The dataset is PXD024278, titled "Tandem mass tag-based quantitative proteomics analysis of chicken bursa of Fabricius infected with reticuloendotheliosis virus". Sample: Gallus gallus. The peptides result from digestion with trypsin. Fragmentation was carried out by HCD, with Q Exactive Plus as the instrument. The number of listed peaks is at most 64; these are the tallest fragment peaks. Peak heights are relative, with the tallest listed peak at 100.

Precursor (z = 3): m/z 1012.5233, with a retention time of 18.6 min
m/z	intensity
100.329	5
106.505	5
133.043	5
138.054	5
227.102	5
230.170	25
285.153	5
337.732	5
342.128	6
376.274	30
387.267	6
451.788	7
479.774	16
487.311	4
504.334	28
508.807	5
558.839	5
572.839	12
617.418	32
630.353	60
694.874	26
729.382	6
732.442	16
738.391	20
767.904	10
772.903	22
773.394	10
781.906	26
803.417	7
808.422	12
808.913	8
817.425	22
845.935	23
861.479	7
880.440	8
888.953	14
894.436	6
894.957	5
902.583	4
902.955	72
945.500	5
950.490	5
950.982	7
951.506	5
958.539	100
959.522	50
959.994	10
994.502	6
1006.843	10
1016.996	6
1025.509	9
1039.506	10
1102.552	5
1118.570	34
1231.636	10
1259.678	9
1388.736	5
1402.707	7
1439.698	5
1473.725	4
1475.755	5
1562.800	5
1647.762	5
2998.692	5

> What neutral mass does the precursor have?
3034.548 Da; that is (m/z − 1.00728) times 3.

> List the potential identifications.
(tmt)-SK(tmt)VENQDESSAGNLC(cam)PEDLQK(tmt)
Assignment confidence: confident
Also possible: nothing close

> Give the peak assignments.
{"958.539": "y6", "902.955": "b13²⁺", "630.353": "b7²⁺", "1118.570": "y7", "617.418": "y3", "376.274": "y1", "504.334": "y2", "694.874": "b8²⁺", "781.906": "b10²⁺", "230.170": "intact tag", "845.935": "b12²⁺", "772.903": "b10-H2O²⁺", "817.425": "b11²⁺", "738.391": "b9²⁺", "732.442": "y4", "479.774": "y6²⁺", "808.422": "b11-H2O²⁺", "572.839": "b6²⁺", "773.394": "b10-NH3²⁺", "1006.843": "prec-NH3³⁺", "1039.506": "b15²⁺", "808.913": "b11-NH3²⁺", "861.479": "y5", "950.982": "b14-NH3²⁺", "451.788": "b4²⁺", "1402.707": "y10", "729.382": "b9-H2O²⁺", "894.436": "b13-NH3²⁺", "387.267": "b3²⁺", "342.128": "PED internal", "508.807": "b5²⁺", "285.153": "GNL internal", "133.043": "immonium C(cam)", "1562.800": "b10", "950.490": "b14-H2O²⁺", "1475.755": "b9", "337.732": "b2²⁺", "227.102": "PE internal", "1388.736": "b8", "487.311": "y2-NH3"}